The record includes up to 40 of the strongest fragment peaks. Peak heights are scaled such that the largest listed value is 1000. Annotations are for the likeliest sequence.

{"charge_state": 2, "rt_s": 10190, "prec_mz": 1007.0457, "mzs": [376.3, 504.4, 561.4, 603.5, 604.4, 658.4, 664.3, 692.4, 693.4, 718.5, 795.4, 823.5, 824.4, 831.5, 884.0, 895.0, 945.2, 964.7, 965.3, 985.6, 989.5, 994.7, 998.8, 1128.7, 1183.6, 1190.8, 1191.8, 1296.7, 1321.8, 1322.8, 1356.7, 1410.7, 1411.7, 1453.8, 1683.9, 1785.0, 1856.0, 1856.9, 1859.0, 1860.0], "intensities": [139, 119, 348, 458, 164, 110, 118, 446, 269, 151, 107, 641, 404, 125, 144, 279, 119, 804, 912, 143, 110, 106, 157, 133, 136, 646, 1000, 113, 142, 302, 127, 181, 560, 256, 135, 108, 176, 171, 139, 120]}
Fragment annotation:
ion	m/z
y1 +K(+229.16)	376.3
y3 +LN	603.5
y4 +D	718.5
y5 +L	831.5
y6 +Y	994.7
y8 +PV	1190.8
y9 +M	1321.8
b3 +(+229.16)-TTE	561.4
b4 +M	692.4
b5 +M	823.5
b10	1410.7
a4	664.3
a5	795.4
y3 M+1	604.4
b5 M+1	824.4
Best hit: (+229.16)-TTEMMPVYLDLNK(+229.16)
Conf.: near certain
Other contenders: none
Mods: a TMT 6/10/11-plex tag on the N-terminus and a TMT 6/10/11-plex tag on K13
Chemical formula: C84[13C]8H151N17[15N]2O26S2
Calculated mass: 2012.0728 Da
Error: +2.0 ppm
Matched intensity: 39%
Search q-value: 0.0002
Protein: E3 ISG15--protein ligase HERC5 (HERC5, Q9UII4)
Protein positions: 435-447
Organism: Homo sapiens
Observed mass: 2012.077 Da

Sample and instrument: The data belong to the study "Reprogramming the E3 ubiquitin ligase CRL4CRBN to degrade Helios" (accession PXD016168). The specimen is from Homo sapiens. Recorded for this sample: run type: fraction series; strain: Jurkat; material: cells; health: T-cell acute lymphoblastic leukemia cell line; time: 4 hours; tmt channels: vehicle (DMSO) x3, ALV1 1 µM, ALV2 1 µM; fraction: 9. The protease here was trypsin. Spectra were acquired by CID fragmentation; the instrument was Orbitrap Fusion Lumos. Low-resolution MS/MS; allow 0.5 m/z on fragment masses.